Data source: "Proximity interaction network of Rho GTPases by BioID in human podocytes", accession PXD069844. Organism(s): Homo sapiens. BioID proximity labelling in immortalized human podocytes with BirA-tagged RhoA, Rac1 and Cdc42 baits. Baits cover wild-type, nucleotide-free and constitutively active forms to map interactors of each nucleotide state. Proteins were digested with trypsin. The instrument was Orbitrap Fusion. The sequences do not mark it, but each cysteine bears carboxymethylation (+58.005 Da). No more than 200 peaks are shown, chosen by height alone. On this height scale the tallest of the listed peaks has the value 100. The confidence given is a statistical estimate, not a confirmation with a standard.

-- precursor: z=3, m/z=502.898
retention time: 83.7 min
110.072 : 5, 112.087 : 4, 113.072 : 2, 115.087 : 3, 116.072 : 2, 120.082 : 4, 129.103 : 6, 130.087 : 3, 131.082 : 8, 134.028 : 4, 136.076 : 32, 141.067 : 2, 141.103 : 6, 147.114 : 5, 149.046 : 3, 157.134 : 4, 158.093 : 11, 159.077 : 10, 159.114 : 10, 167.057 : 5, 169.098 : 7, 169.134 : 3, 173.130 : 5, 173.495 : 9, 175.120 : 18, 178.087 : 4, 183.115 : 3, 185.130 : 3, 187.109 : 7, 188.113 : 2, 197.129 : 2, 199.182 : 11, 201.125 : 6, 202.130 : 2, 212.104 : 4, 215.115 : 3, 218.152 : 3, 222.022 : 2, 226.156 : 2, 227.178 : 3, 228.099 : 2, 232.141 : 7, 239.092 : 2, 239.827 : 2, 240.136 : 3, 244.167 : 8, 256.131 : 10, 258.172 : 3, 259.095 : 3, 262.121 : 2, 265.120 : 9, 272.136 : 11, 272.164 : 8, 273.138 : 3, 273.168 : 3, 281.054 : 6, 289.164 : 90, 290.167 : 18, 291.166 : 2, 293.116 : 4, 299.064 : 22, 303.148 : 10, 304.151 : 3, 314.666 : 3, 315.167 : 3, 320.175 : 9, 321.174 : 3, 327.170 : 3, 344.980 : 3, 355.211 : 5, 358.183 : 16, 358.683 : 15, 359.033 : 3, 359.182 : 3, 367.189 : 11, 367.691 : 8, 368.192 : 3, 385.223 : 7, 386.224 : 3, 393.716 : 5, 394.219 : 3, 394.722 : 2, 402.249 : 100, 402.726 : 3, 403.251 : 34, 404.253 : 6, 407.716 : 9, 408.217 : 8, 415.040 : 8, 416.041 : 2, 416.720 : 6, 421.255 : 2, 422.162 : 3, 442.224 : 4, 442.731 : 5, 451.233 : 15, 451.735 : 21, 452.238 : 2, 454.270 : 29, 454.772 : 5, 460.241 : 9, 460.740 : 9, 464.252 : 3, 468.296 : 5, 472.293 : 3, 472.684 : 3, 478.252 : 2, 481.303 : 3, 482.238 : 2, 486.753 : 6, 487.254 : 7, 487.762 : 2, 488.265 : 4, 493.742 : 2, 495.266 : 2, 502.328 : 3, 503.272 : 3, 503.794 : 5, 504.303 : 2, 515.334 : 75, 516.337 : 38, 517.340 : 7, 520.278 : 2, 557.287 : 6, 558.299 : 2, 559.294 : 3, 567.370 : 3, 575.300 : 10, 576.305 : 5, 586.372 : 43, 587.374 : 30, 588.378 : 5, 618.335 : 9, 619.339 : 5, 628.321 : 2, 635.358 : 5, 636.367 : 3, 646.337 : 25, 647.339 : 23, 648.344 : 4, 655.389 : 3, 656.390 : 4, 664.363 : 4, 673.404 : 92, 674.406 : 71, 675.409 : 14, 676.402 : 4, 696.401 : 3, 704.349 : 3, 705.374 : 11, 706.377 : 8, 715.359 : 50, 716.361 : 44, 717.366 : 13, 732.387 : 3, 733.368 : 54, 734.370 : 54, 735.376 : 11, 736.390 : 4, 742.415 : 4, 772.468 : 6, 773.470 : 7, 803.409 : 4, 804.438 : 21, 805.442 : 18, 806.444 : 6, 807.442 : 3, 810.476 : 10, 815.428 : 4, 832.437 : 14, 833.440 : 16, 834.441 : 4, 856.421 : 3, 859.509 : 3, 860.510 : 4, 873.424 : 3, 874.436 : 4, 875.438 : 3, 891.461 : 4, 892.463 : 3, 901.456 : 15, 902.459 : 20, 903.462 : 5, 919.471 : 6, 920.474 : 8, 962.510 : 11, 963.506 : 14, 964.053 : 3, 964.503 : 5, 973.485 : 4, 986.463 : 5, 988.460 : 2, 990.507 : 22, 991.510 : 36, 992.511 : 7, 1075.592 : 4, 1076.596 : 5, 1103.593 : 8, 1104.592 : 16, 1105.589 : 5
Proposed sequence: YEEVCEEVLHAK
Confidence: 0.65
Ion assignments:
110.072	imm(H)
129.103	y1-H2O
130.087	y1-NH3
136.076	imm(Y)
147.114	y1
201.125	y2-NH3
218.152	y2
265.120	a2
293.116	b2
355.211	y3
422.162	b3
468.296	y4
493.742	y8^2
567.370	y5
696.401	y6
986.463	y8
Probable co-eluting peptide: YRPASASVSALIGGR [z=3] - y1 175.120, y2 232.141, y3 289.164, b2 320.175, y4 402.249, b4 488.265, y5 515.334, b5 575.300, y6 586.372, b6 646.337, y7 673.404, b7 733.368, y8 772.468, b8 832.437, y9 859.509, b9 919.471, b10 990.507, b11 1103.593